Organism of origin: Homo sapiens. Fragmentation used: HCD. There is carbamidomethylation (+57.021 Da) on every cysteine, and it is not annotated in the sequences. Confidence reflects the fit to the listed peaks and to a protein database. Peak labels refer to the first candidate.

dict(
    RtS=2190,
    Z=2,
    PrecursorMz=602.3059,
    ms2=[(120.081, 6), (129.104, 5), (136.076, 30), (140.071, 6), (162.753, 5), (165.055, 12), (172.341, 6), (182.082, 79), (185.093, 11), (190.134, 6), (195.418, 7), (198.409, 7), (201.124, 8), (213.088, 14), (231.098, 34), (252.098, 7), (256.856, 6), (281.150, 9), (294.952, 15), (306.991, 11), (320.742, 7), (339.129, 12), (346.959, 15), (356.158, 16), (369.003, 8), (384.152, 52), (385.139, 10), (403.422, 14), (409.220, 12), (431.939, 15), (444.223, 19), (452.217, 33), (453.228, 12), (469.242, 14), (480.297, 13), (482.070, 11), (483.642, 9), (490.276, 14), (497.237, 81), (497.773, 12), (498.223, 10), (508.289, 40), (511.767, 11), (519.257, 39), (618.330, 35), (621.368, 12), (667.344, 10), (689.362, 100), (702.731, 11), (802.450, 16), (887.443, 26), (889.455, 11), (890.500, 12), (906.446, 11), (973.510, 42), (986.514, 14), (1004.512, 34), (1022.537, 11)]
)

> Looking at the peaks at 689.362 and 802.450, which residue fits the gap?
A gap of 113.088 fits leucine or isoleucine (L/I), residue mass 113.084.

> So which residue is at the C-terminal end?
Tyrosine, written Y.

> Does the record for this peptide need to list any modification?
The answer is no.

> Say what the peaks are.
[(182.082, "y1"), (281.150, "y2"), (519.257, "y4"), (618.330, "y5"), (689.362, "y6"), (802.450, "y7"), (973.510, "y9"), (231.098, "b2"), (1022.537, "b10"), (511.767, "b10^2"), (213.088, "b2-H2O"), (384.152, "b4-H2O"), (385.139, "b4-NH3"), (497.237, "b5-H2O"), (498.223, "b5-NH3"), (667.344, "b7-H2O"), (453.228, "b9-H2O^2"), (1004.512, "b10-H2O"), (201.124, "internal TV"), (409.220, "internal AVHT"), (136.076, "imm(Y)")]

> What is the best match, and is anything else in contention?
ETGNIAVHTVY
Chance of being right: 0.99

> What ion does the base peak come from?
The peak at m/z 689.362 belongs to y6, i.e. the last 6 residues (AVHTVY), charge 1+.

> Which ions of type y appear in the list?
y1, y2, y4, y5, y6, y7 and y9.

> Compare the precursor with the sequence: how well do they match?
Error +3.4 ppm vs. calculated m/z 602.3039.